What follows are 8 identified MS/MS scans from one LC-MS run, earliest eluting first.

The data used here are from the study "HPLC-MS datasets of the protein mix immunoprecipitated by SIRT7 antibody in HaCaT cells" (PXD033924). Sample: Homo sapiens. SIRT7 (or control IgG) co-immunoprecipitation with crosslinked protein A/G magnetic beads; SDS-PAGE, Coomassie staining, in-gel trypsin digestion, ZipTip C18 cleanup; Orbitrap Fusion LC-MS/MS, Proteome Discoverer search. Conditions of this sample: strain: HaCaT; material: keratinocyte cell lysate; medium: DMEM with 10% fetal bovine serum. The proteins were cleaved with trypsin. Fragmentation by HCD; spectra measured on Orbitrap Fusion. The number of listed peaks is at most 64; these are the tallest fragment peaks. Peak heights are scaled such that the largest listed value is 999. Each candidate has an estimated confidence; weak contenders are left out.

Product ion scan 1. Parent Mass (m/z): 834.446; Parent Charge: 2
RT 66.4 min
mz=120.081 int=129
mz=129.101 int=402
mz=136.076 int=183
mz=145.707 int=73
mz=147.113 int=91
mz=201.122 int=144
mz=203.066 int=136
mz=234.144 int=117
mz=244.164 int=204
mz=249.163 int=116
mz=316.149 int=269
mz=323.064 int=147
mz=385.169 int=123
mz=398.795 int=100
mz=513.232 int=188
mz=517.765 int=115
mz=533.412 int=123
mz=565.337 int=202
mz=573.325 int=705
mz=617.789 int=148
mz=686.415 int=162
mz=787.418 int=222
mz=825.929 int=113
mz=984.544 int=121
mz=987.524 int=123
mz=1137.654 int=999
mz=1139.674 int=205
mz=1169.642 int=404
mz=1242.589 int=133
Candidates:
1) SDISQPSGPLLPELSK, 90%
Formula: C73H122N18O26
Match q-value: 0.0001
Measured neutral mass: 1666.877 Da
Residues the ladder does not order: S1-D2, S4-Q5, P6-L10, P12-L14
Fragment matches: [(147.113, "y1"), (234.144, "y2"), (573.325, "y5"), (686.415, "y6"), (1137.654, "y11"), (203.066, "b2"), (316.149, "b3"), (129.101, "y1-18"), (385.169, "b4-18"), (513.232, "b5-18"), (825.929, "parent-17(2+)"), (201.122, "internal-IS"), (565.337, "internal-PSGPLL")]

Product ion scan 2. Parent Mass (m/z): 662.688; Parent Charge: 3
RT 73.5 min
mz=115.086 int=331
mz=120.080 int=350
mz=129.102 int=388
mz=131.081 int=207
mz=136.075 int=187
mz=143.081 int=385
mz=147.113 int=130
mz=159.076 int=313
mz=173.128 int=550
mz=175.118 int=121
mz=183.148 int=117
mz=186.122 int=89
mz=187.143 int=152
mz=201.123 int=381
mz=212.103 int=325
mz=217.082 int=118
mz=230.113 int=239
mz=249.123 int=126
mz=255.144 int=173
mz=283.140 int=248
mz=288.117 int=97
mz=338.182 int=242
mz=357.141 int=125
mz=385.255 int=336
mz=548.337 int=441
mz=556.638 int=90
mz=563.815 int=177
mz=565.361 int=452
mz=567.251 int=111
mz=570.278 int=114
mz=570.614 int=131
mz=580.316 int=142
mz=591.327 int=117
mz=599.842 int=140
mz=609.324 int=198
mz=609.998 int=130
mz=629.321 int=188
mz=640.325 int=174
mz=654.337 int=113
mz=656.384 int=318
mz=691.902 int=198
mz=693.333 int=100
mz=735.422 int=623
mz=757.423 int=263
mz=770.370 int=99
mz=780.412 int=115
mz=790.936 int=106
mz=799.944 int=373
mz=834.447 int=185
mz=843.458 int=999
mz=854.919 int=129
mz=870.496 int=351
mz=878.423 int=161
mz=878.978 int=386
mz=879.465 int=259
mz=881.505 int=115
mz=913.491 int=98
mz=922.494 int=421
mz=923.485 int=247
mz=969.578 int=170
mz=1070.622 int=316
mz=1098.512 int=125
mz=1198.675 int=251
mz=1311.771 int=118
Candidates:
1) AASASESALQTVIKEDLPR, 99%
Formula: C84H144N24O31
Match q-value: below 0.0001
Measured neutral mass: 1985.042 Da
Residues the ladder does not order: E15-D16, L17-P18
Fragment matches: [(175.118, "y1"), (385.255, "y3"), (629.321, "y5"), (757.423, "y6"), (870.496, "y7"), (969.578, "y8"), (1070.622, "y9"), (1198.675, "y10"), (599.842, "y10(2+)"), (1311.771, "y11"), (656.384, "y11(2+)"), (691.902, "y12(2+)"), (735.422, "y13(2+)"), (799.944, "y14(2+)"), (843.458, "y15(2+)"), (878.978, "y16(2+)"), (922.494, "y17(2+)"), (143.081, "b2"), (230.113, "b3"), (255.144, "y2-17"), (591.327, "y10-17(2+)"), (790.936, "y14-18(2+)"), (834.447, "y15-18(2+)"), (913.491, "y17-18(2+)"), (212.103, "b3-18"), (283.140, "b4-18"), (770.370, "b9-18"), (115.086, "a2"), (131.081, "internal-AS-28"), (159.076, "internal-AS"), (173.128, "internal-TV-28"), (201.123, "internal-TV"), (217.082, "internal-SE"), (288.117, "internal-ASE")]

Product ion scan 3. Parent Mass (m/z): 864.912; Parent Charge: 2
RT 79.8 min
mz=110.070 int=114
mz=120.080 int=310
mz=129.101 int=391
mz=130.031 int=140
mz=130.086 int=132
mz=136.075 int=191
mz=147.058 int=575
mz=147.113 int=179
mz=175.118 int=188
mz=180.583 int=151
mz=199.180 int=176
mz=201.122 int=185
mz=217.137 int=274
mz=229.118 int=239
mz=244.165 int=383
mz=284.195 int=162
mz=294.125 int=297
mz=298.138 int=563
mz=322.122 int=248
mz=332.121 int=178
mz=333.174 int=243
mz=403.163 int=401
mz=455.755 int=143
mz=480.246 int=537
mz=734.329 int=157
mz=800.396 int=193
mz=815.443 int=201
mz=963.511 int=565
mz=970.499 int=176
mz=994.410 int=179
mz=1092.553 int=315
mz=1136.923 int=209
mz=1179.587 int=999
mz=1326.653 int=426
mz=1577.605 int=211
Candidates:
1) IDC[+71.0371]FSEVPTSVFGEK, 90%
Measured neutral mass: 1727.809 Da
Fragment matches: [(147.113, "y1"), (333.174, "y3"), (480.246, "y4"), (963.511, "y9"), (1092.553, "y10"), (1179.587, "y11"), (1326.653, "y12"), (229.118, "b2"), (403.163, "b3"), (129.101, "y1-18"), (130.086, "y1-17"), (201.122, "a2"), (294.125, "internal-C[+71.0371]F-28"), (322.122, "internal-C[+71.0371]F"), (120.080, "imm F")]

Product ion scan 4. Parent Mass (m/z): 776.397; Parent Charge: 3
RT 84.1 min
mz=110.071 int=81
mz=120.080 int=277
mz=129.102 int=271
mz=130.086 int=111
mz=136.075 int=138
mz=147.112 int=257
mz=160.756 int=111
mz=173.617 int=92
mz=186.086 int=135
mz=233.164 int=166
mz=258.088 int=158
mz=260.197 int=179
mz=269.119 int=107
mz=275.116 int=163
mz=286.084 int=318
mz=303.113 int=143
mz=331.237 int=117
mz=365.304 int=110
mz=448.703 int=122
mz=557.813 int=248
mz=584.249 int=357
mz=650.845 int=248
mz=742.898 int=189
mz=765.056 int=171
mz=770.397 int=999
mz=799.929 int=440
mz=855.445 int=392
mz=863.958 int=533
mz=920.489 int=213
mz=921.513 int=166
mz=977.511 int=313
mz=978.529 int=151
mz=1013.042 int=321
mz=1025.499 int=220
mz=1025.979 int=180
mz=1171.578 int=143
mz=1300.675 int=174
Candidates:
1) QC[+71.0371]ANLQNAIADAEQRGELALK, 90%
Measured neutral mass: 2326.169 Da
Fragment matches: [(147.112, "y1"), (260.197, "y2"), (331.237, "y3"), (557.813, "y10(2+)"), (1300.675, "y12"), (650.845, "y12(2+)"), (742.898, "y14(2+)"), (799.929, "y15(2+)"), (863.958, "y16(2+)"), (920.489, "y17(2+)"), (977.511, "y18(2+)"), (1013.042, "y19(2+)"), (303.113, "b2"), (129.102, "y1-18"), (130.086, "y1-17"), (855.445, "y16-17(2+)"), (286.084, "b2-17"), (584.249, "b5-17"), (1025.499, "b19-18(2+)"), (1025.979, "b19-17(2+)"), (275.116, "a2"), (770.397, "parent-18(3+)"), (186.086, "internal-AN")]

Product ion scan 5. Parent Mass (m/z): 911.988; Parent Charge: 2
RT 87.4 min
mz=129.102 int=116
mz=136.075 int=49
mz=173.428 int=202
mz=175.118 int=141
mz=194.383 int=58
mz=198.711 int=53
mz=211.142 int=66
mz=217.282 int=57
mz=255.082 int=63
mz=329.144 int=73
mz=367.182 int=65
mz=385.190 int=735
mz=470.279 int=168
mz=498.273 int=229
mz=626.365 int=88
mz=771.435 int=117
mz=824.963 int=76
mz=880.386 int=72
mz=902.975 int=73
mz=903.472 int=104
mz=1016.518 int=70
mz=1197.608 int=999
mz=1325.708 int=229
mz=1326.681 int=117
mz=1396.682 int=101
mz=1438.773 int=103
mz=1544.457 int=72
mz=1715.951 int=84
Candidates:
1) C[+71.0371]PLLKPWALTFSYGR, 90%
Measured neutral mass: 1821.961 Da
Fragment matches: [(175.118, "y1"), (1197.608, "y10"), (1325.708, "y11"), (1438.773, "y12"), (824.963, "y14(2+)"), (385.190, "b3"), (498.273, "b4"), (626.365, "b5"), (367.182, "b3-18"), (470.279, "a4"), (902.975, "parent-18(2+)"), (903.472, "parent-17(2+)"), (211.142, "internal-PL"), (136.075, "imm Y")]

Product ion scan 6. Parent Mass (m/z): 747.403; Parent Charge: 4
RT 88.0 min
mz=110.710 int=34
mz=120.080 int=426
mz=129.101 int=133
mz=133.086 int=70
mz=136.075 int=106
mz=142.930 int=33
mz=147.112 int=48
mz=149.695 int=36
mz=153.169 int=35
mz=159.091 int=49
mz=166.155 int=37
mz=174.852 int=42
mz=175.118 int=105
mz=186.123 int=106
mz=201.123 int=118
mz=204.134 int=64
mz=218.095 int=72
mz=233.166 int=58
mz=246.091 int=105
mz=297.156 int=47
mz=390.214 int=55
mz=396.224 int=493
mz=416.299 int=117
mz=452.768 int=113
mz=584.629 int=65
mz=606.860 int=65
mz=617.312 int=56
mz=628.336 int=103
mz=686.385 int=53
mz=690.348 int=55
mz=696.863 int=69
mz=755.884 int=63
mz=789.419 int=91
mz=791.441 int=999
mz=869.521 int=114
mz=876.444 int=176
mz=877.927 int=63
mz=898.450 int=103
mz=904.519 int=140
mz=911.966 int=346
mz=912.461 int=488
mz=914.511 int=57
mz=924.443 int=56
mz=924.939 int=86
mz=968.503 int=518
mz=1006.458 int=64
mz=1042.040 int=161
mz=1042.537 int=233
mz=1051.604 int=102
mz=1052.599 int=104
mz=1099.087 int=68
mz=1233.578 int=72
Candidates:
1) NMGKPAQPALSREELEALFLPYDLKR, 90%
Formula: C134H216N36O39S
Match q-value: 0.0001
Measured neutral mass: 2985.583 Da
Residues the ladder does not order: N1-M2, G3-E16, P21-D23, L24-K25
Fragment matches: [(175.118, "y1"), (416.299, "y3"), (791.441, "y6"), (396.224, "y6(2+)"), (904.519, "y7"), (452.768, "y7(2+)"), (1051.604, "y8"), (914.511, "y24(3+)"), (246.091, "b2"), (876.444, "b16(2+)"), (584.629, "b16(3+)"), (911.966, "b17(2+)"), (968.503, "b18(2+)"), (1042.040, "b19(2+)"), (218.095, "a2"), (186.123, "internal-GK"), (201.123, "internal-LS"), (297.156, "internal-PAQ"), (120.080, "imm F"), (136.075, "imm Y"), (912.461, "b17(2+) 13C"), (1042.537, "b19(2+) 13C"), (1052.599, "y8 13C")]

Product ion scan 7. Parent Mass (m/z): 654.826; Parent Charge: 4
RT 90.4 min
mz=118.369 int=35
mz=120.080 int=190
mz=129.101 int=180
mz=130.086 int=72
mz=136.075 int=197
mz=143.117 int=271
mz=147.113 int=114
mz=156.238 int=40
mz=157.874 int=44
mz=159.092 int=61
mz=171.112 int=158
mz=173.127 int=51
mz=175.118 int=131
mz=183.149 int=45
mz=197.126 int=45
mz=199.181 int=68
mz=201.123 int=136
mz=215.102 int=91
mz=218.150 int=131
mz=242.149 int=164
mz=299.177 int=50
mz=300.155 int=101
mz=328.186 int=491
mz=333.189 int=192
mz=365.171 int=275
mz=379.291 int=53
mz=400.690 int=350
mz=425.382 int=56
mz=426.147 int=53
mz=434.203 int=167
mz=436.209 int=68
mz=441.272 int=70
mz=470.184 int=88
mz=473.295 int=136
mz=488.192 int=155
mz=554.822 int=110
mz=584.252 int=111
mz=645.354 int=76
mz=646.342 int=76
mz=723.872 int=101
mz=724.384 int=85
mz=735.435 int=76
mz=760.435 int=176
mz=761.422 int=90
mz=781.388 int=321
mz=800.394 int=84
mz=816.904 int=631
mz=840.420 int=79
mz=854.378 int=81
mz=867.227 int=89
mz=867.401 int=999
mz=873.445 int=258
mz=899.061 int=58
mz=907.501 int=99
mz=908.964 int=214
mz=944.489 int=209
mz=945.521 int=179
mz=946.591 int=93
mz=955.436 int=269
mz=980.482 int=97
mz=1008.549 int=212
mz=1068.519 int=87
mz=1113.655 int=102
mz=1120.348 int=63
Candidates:
1) QC[+71.0371]ANLQAAIADAEQRGEMALKDAK, 90%
Measured neutral mass: 2615.275 Da
Fragment matches: [(147.113, "y1"), (218.150, "y2"), (723.872, "y13(2+)"), (781.388, "y14(2+)"), (816.904, "y15(2+)"), (873.445, "y16(2+)"), (908.964, "y17(2+)"), (944.489, "y18(2+)"), (488.192, "b4"), (129.101, "y1-18"), (130.086, "y1-17"), (201.123, "y2-17"), (470.184, "b4-18"), (584.252, "b5-17"), (854.378, "b8-17")]
Another precursor seems to contribute: GLETFSQLVWK/2 at m/z 654.35, with b2 171.112, b3 300.155, y6 760.435, y7 907.501, y8 1008.549

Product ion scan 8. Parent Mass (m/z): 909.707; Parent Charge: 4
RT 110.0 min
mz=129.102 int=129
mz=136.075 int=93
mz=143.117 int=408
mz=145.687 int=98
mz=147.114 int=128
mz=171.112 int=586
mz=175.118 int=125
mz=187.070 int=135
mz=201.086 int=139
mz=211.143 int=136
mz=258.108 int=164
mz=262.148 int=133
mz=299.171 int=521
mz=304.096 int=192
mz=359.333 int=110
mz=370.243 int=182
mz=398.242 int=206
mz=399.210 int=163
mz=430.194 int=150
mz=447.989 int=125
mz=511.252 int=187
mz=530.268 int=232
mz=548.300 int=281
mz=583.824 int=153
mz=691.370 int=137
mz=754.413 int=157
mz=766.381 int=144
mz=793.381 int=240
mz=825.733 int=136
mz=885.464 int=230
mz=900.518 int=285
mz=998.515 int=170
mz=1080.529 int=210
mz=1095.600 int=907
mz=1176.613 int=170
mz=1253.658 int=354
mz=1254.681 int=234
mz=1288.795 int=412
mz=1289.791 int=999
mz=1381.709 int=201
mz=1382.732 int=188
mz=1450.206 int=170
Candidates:
1) VAAGVLC[+71.0371]ELAQDKEAADAIDAEGASAPLMELLHSR, 90%
Measured neutral mass: 3634.799 Da
Fragment matches: [(175.118, "y1"), (262.148, "y2"), (399.210, "y3"), (754.413, "y6"), (885.464, "y7"), (1095.600, "y9"), (548.300, "y9(2+)"), (583.824, "y10(2+)"), (1253.658, "y11"), (1381.709, "y13"), (691.370, "y13(2+)"), (171.112, "b2"), (299.171, "b4"), (398.242, "b5"), (998.515, "b10"), (143.117, "a2"), (370.243, "a5"), (187.070, "internal-AD"), (201.086, "internal-EA"), (211.143, "internal-PL"), (258.108, "internal-AAD"), (304.096, "internal-C[+71.0371]E")]